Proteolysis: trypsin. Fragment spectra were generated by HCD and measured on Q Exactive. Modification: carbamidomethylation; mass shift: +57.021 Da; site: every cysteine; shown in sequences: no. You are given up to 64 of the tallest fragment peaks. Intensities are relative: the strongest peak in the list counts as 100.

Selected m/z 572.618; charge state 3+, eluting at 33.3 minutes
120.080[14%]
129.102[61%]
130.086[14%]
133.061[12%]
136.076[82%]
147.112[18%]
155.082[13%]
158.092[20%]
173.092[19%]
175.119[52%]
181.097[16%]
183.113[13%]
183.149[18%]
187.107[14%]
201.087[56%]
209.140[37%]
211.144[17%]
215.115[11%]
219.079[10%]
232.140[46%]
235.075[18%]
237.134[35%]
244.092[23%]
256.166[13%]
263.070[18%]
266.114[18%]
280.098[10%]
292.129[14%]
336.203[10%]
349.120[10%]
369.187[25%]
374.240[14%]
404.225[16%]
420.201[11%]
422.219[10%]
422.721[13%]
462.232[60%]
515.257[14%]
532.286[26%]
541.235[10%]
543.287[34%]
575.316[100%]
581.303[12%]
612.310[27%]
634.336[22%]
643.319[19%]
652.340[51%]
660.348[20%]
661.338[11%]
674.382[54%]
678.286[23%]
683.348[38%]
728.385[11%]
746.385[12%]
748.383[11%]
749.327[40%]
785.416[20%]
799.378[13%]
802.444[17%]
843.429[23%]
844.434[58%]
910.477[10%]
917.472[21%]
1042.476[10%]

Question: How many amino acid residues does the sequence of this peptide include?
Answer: 16 residues in total.

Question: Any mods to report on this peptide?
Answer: Yes. Present: oxidation on M8.

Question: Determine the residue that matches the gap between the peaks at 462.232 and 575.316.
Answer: Difference 113.084, in line with leucine or isoleucine (L/I) (residue mass 113.084).

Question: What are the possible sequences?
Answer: HVVGSTAM[+15.9949]DQVLTEGR - secure

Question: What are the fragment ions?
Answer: y1-NH3+ (158.09), y1+ (175.12), y3++ (181.10), a2+ (209.14), y2-NH3+ (215.12), y2+ (232.14), b2+ (237.13), VVG internal (256.17), b3+ (336.20), y4+ (462.23), y5+ (575.32), b6+ (581.30), b7-H2O+ (634.34), b7+ (652.34), y6+ (674.38), y7-NH3+ (785.42), b8+ (799.38), y7+ (802.44), y8+ (917.47), b10+ (1042.48)